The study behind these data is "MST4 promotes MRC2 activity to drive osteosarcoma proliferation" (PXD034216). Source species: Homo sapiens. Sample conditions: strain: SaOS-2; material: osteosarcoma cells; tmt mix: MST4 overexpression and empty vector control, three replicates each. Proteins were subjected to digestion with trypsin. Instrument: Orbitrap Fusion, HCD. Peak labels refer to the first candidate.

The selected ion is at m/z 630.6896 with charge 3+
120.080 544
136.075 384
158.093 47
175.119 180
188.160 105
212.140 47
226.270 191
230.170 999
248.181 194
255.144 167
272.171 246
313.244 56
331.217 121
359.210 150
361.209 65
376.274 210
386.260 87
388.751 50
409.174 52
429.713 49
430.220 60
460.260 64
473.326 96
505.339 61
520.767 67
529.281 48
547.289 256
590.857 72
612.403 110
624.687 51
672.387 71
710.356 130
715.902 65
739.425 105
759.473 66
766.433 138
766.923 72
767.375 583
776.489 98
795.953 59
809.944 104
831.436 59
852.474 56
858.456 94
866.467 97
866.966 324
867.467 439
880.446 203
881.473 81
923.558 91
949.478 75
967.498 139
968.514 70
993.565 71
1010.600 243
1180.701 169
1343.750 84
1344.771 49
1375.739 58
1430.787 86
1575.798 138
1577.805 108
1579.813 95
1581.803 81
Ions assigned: 175.119: y1, 272.171: y2, 776.489: y4, 388.751: y4++, 923.558: y5, 1010.600: y6, 1180.701: y8, 590.857: y8++, 1343.750: y9, 672.387: y9++, 1430.787: y10, 715.902: y10++, 766.433: y11++, 359.210: b1, 460.260: b2, 547.289: b3, 710.356: b4, 767.375: b5, 880.446: b6, 967.498: b7, 809.944: b10++, 158.093: y1-NH3, 255.144: y2-NH3, 612.403: y3-NH3, 759.473: y4-NH3, 993.565: y6-NH3, 529.281: b3-H2O, 949.478: b7-H2O, 331.217: a1, 624.687: precursor-H2O+++, 120.080: Imm-F, 136.075: Imm-Y, 230.170: intact tag
Ranking:
1. (tmt)-ETSYGLSFFK(tmt)PR: almost certain
Mass error: +0.9 ppm
Matched intensity: 64%
Bonds covered: 10 of 11
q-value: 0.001
Protein match: Sorting and assembly machinery component 50 homolog (SAMM50, Q9Y512)
Protein positions: 169-180
Taxon: Homo sapiens